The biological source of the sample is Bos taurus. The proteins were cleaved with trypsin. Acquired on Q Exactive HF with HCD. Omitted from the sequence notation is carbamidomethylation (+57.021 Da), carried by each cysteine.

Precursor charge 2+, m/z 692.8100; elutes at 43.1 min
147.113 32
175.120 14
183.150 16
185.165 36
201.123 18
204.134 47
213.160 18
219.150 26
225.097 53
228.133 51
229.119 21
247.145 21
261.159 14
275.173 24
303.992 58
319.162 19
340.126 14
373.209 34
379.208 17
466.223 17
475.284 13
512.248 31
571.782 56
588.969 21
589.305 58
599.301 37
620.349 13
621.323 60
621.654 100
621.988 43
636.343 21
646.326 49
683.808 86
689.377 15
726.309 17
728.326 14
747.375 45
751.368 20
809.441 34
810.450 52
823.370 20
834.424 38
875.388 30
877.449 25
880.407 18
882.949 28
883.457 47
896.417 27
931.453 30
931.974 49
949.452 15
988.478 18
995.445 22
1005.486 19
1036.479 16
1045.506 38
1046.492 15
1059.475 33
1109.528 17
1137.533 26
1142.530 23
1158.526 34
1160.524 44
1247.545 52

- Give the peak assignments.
  175.120 is y(1), 225.097 is b(2), 340.126 is b(3), 512.248 is y(4), 683.808 is p-H2O^2+, 728.326 is y(6), 875.388 is y(7), 988.478 is y(8), 1045.506 is y(9), 1142.530 is y(10)-H2O, 1160.524 is y(10), 1247.545 is y(11)

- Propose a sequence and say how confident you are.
  HSDGIFTDSYSR
Estimated confidence: 0.99

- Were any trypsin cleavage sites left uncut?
  Missed sites: 0.

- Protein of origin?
  Pituitary adenylate cyclase-activating polypeptide (ADCYAP1, Q29W19), residues 132 to 143.